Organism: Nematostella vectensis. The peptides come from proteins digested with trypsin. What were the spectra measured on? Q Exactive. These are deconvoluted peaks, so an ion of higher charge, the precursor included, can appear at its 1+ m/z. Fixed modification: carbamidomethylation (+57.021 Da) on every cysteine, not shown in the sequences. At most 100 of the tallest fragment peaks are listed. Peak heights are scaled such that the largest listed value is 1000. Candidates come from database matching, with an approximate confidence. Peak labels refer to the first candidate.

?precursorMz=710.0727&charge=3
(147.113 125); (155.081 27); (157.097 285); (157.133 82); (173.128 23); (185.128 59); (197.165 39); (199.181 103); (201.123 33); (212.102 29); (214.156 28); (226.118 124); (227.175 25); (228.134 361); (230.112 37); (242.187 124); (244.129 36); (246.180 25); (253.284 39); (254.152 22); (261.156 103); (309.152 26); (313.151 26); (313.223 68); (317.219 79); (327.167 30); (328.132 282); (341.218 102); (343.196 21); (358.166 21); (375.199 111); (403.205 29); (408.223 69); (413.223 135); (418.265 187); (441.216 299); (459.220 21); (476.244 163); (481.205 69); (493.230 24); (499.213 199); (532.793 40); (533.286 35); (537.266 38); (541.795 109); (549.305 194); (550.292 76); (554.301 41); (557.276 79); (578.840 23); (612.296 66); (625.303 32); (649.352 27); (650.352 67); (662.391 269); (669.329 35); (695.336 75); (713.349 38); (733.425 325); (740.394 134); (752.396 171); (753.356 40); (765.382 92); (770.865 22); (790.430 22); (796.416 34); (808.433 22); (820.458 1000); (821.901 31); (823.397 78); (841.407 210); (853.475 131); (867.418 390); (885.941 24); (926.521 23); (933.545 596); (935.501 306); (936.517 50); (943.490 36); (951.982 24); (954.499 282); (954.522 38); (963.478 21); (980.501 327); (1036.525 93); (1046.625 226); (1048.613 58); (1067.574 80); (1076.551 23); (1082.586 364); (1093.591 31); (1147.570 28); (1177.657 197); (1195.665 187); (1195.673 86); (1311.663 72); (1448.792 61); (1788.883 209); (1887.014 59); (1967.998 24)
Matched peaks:
mz,ion
147.113,y1
155.081,internal-PG
157.133,internal-AI-CO
185.128,internal-AI
199.181,internal-LL-CO
201.123,y4-NH3^2+
212.102,internal-TQ-H2O
226.118,internal-PGA
227.175,internal-LL
230.112,internal-TQ
242.187,b2
246.180,y2
317.219,y3
327.167,internal-PGAT
343.196,internal-LTQ
418.265,y4
499.213,internal-PGATGD
532.793,b11-H2O^2+
533.286,b11-NH3^2+
541.795,b11^2+
549.305,y5
578.840,y11-H2O^2+
662.391,y6
733.425,y7
740.394,b8
820.458,y8
853.475,b9
933.545,y9
935.501,y19-NH3^2+
936.517,b10-H2O
954.522,b10
1046.625,y10
1082.586,b11
1177.657,b12-H2O
1195.665,b12
1448.792,b15-H2O
1887.014,y19
Rank 1: KIPGATGDLTQLLSAIMTAVK
How sure: 0.99
Other possibilities: n/a
Modified residues: none | Formula: C94H166N24O29S | Precursor mass error: -0.5 ppm | Bond coverage: 14 of 20 | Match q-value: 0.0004 | Organism: Nematostella vectensis | Residues whose order the peaks leave open: K1-I2, P3-D8